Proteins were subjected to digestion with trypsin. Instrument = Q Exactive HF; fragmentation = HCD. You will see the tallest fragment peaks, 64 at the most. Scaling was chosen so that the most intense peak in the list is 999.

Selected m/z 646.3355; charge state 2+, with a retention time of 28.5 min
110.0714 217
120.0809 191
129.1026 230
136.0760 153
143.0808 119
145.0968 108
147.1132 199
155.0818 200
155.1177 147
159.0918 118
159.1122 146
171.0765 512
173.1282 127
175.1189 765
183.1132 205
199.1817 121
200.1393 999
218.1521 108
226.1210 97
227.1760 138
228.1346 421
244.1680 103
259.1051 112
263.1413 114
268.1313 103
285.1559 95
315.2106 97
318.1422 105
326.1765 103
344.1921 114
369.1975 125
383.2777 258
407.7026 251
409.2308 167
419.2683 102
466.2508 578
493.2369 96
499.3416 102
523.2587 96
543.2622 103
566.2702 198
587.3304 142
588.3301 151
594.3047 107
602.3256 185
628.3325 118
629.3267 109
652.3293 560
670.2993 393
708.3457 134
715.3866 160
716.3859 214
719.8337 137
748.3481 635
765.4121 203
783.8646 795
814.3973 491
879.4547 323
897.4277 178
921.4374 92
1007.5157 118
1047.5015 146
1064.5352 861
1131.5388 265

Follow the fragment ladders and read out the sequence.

The precursor sits at m/z 646.3355 with charge 2+, so the neutral mass is 1290.656 Da.

In the y series, reading runs from the C-terminus and begins at water plus a proton (19.018):
y1 175.1189: +156.1011 = R
y3 409.2308: +234.1119 = possibly A + Y, or F + S, or H + P (order not shown)
y4 466.2508: +57.0200 = G
y5 652.3293: +186.0785 = W
y6 765.4121: +113.0828 = L/I
y7 879.4547: +114.0426 = N
y8 1007.5157: +128.0610 = Q
y9 1064.5352: +57.0195 = G
MH+ - last y ion: 227.13 = possibly A + R, or L/I + N, or Q + V (order not shown)

b series (read from the N-terminus; start 1.007, a proton):
b2 228.1346: +227.1273 = possibly A + R, or L/I + N, or Q + V (order not shown)
b3 285.1559: +57.0213 = G

Sequence with mass gaps: [gap 227.1273]GQNLWG[gap 234.1119]R. L stands for leucine or isoleucine, which have the same mass.

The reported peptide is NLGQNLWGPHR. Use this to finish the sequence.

NL accounts for the 227.1273 gap (calc. 227.127).
PH accounts for the 234.1119 gap (calc. 234.112).
Peptide mass: 1290.658 Da (calculated).

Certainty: high
Peak labels:
110.0714 → imm. H
159.0918 → imm. W
175.1189 → y(1)
200.1393 → a(2)
228.1346 → b(2)
268.1313 → b(3)-17
285.1559 → b(3)
409.2308 → y(3)
466.2508 → y(4)
652.3293 → y(5)
765.4121 → y(6)
879.4547 → y(7)
1007.5157 → y(8)
1047.5015 → y(9)-17
1064.5352 → y(9)